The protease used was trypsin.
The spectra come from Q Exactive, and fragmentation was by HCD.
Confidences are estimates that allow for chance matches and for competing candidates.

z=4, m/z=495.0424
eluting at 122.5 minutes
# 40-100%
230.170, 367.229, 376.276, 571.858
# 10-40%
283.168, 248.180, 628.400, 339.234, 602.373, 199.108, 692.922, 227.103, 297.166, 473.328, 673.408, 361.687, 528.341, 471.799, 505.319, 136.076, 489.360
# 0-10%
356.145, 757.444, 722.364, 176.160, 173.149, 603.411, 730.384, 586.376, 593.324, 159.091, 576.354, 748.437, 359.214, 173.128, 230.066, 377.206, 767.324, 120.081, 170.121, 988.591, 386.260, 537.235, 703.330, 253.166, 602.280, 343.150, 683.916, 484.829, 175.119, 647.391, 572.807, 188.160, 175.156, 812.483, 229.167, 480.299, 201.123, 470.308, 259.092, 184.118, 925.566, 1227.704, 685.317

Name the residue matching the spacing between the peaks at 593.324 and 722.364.
The interval measures 129.040 and matches glutamate (E), residue mass 129.043.

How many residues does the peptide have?
13 residues in total.

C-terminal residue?
Lysine, K.

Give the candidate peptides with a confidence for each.
(tmt)-HPEELSLLRAPEK(tmt)
Confidence: very high

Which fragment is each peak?
376.276	y1
505.319	y2
253.166	y2²⁺
602.373	y3
673.408	y4
471.799	y6²⁺
528.341	y7²⁺
571.858	y8²⁺
628.400	y9²⁺
692.922	y10²⁺
757.444	y11²⁺
367.229	b1
184.118	b1²⁺
593.324	b3
297.166	b3²⁺
722.364	b4
361.687	b4²⁺
812.483	y5-NH3
925.566	y6-NH3
683.916	y10-H2O²⁺
748.437	y11-H2O²⁺
339.234	a1
173.128	internal LS-CO
199.108	internal PE-CO
201.123	internal LS
227.103	internal PE
259.092	internal EE
356.145	internal PEE
470.308	internal SLLR
230.170	tag ion

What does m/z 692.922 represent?
Peak m/z 692.922 -> y10²⁺: the last 10 residues (ELSLLRAPEK), charge 2+.

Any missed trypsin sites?
The sequence shows 1: after R9.

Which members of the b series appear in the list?
b1, b3 and b4.